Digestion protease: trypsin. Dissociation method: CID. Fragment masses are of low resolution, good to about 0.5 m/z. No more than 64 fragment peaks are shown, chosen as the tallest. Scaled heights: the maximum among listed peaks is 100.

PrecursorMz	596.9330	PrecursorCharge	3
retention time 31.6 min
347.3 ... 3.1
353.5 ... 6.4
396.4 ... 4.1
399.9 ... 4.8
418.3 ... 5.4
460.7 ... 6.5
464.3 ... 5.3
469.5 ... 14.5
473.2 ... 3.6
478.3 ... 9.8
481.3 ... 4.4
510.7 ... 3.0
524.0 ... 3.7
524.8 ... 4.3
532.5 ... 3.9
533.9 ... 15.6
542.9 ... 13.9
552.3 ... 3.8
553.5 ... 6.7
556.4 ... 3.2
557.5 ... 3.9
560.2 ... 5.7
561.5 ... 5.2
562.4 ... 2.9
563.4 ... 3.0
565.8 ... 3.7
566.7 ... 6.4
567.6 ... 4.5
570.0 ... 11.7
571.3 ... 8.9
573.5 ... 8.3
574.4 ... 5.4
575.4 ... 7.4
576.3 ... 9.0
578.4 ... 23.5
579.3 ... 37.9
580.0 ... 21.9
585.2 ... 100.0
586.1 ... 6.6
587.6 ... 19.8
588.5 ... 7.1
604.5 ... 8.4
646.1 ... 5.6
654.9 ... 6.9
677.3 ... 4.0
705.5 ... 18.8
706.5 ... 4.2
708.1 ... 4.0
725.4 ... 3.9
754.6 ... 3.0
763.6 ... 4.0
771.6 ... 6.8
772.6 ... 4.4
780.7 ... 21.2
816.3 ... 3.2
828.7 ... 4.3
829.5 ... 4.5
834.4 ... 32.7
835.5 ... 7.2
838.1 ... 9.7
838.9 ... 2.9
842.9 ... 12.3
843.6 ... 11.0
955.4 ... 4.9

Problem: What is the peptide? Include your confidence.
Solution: NDNHPM(+15.99)TEETWATVK - almost certain, 99%

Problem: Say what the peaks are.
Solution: {"834.4": "y7+", "578.4": "b5+", "780.7": "y13++", "587.6": "y5-NH3+", "705.5": "y6+", "533.9": "b9-H2O++", "469.5": "b8-H2O++", "542.9": "b9++", "478.3": "b8++", "838.1": "y14++", "604.5": "y5+", "835.5": "y7+ iso1", "588.5": "y5-NH3+ iso1", "654.9": "y11++", "418.3": "y4+", "955.4": "b8+", "481.3": "b4+", "706.5": "y6+ iso1", "725.4": "b6+", "347.3": "y3+"}

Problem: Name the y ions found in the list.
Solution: y3, y4, y5, y6, y7, y11, y13 and y14.

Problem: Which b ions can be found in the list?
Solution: b4, b5, b6, b8 and b9.

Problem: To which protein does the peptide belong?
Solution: Phosphoenolpyruvate carboxykinase (ATP) (pckA, A0A1M6AEM9, Butyrivibrio fibrisolvens), residues 85 to 99.

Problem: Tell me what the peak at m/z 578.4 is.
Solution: The peak at m/z 578.4 is the ion b5+, which here means the first 5 residues (NDNHP), charge 1+.